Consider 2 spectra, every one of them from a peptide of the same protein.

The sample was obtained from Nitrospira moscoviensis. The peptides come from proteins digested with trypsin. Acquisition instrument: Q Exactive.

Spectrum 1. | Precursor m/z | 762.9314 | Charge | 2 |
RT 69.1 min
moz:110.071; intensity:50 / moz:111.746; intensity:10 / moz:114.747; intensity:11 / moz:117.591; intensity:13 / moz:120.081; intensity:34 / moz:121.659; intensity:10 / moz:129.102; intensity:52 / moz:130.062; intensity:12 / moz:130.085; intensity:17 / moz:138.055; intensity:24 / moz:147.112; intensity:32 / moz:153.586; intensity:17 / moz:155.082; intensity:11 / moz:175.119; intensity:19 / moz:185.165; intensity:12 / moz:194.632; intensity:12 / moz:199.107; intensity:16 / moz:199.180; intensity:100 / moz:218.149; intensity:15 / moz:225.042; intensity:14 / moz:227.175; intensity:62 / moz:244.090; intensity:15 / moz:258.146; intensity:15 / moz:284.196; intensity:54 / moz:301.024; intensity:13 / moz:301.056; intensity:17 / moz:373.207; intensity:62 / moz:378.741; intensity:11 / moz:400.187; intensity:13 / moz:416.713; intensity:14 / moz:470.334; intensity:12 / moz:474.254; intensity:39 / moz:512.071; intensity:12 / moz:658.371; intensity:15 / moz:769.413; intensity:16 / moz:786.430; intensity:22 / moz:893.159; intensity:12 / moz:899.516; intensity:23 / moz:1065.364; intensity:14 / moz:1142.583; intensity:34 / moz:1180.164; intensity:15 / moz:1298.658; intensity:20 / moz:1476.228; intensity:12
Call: LLGVNEIQLATPEK [very high, 99%]
Matched peaks: 129.102 is y1-H2O, 130.085 is y1-NH3, 147.112 is y1, 199.107 is int. TP, 199.180 is a2, 227.175 is b2, 244.090 is int. NE, 258.146 is y2-H2O, 284.196 is b3, 373.207 is y3, 474.254 is y4, 658.371 is y6, 769.413 is y7-NH3, 786.430 is y7, 899.516 is y8

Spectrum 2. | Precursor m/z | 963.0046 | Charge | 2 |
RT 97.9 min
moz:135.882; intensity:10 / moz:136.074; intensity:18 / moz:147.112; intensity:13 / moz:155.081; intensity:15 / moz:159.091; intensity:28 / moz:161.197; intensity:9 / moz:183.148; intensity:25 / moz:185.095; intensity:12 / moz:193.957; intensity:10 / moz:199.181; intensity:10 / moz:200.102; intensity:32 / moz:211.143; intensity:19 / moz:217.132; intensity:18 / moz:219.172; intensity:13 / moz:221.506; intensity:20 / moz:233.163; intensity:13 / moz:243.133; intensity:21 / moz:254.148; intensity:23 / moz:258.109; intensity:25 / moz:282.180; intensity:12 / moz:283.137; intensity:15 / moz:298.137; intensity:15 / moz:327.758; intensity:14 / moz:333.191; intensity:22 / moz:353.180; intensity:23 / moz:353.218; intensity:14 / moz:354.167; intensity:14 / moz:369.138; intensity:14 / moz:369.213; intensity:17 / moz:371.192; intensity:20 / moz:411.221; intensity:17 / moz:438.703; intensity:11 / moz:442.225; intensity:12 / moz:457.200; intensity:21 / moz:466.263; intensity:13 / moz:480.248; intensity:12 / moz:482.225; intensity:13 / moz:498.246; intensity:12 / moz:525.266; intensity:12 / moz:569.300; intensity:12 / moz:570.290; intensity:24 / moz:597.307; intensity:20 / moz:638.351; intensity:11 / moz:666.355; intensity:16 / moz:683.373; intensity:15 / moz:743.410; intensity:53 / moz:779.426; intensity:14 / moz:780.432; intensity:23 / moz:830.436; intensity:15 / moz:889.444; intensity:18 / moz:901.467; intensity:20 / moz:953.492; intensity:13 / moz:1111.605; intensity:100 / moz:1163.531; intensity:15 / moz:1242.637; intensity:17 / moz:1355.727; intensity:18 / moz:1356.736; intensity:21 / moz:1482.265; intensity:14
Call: AGAQELLMPIASPAELWK [high, 90%]
Matched peaks: 147.112 is y1, 159.091 is Imm-W, 200.102 is b3, 282.180 is int. PIA, 298.137 is int. PAE, 333.191 is y2, 353.180 is int. QEL-H2O, 369.213 is int. PIAS, 371.192 is int. QEL, 411.221 is int. PAEL, 442.225 is int. AQEL, 457.200 is b5, 466.263 is int. PIASP, 570.290 is b6, 666.355 is b7-NH3, 683.373 is b7, 743.410 is y6, 830.436 is y7, 901.467 is y8, 1111.605 is y10, 1242.637 is y11, 1355.727 is y12, 1356.736 is y12 isotope

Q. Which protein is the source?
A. Proline--tRNA ligase (proS, A0A0K2GAC6).

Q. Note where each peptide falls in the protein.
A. AGAQELLMPIASPAELWK (64-81), LLGVNEIQLATPEK (308-321).

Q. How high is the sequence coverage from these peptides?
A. 32 of 567 residues covered (6%).